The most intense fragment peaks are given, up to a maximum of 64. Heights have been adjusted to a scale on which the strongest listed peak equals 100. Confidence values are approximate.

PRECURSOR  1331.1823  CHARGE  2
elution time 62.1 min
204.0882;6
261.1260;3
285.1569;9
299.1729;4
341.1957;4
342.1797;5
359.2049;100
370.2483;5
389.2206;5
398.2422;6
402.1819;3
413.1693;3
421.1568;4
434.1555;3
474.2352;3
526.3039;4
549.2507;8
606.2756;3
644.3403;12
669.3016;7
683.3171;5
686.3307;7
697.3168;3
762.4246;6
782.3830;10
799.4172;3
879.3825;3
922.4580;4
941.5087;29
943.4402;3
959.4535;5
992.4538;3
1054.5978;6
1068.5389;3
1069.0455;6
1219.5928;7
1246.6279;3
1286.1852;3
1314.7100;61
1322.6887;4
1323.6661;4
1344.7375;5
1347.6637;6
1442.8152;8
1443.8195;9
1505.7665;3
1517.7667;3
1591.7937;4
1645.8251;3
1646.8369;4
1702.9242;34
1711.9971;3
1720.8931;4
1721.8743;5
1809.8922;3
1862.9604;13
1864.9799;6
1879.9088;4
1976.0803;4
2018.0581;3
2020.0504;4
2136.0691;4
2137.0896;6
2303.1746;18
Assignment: VANLQC[Carbamidomethyl]LC[Carbamidomethyl]PYKPYLPTVGIDPSR, probability 99%
Mass error: +1.7 ppm
Bond coverage: 13 of 22
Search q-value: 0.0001
Protein match: Bifunctional inhibitor/lipid-transfer protein/seed storage 2S albumin superfamily protein (ATLTP44, Q9FJ65)
Position in protein: 66-88
Observed mass: 2660.350 Da
Peak identities: {"261.1260": "int(PY)", "285.1569": "b(3)", "299.1729": "int(ANL)", "341.1957": "y(3)-H2O", "342.1797": "y(3)-NH3", "359.2049": "y(3)", "370.2483": "a(4)", "389.2206": "int(PYK)", "398.2422": "b(4)", "402.1819": "int(LQC[Carbamidomethyl])", "421.1568": "int(C[Carbamidomethyl]PY)", "434.1555": "int(C[Carbamidomethyl]LC[Carbamidomethyl])", "474.2352": "y(4)", "526.3039": "b(5)", "549.2507": "int(C[Carbamidomethyl]PYK)", "644.3403": "y(6)", "669.3016": "b(6)-NH3", "686.3307": "b(6)", "762.4246": "int(PYKPYL)", "782.3830": "b(7)-NH3", "799.4172": "b(7)", "941.5087": "y(9)", "959.4535": "b(8)", "1054.5978": "y(10)", "1068.5389": "y(18)²⁺", "1069.0455": "y(18)²⁺+i", "1314.7100": "y(12)", "1322.6887": "prec-NH3²⁺", "1347.6637": "b(11)", "1442.8152": "y(13)", "1443.8195": "y(13)+i", "1702.9242": "y(15)", "1862.9604": "y(16)", "2018.0581": "b(17)", "2136.0691": "y(18)", "2137.0896": "y(18)+i", "2303.1746": "b(20)"}

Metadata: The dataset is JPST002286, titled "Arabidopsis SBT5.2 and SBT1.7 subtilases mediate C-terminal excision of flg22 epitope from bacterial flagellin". The study sought Arabidopsis apoplastic proteases that cleave bacterial flagellin at the C-terminus of the flg22 epitope. Proteins secreted into submerged culture medium were separated by native two-dimensional electrophoresis, active gel pieces were found with a fluorescence-quenching substrate and identified by in-gel digestion proteomics. Flagellin digests made with medium from wild-type and subtilase mutant plants were compared, and the leaf apoplast proteome was compared with the submerged culture medium proteome. Proteins were proteolysed with trypsin. The measurements used Q Exactive as the mass spectrometer and HCD for fragmentation.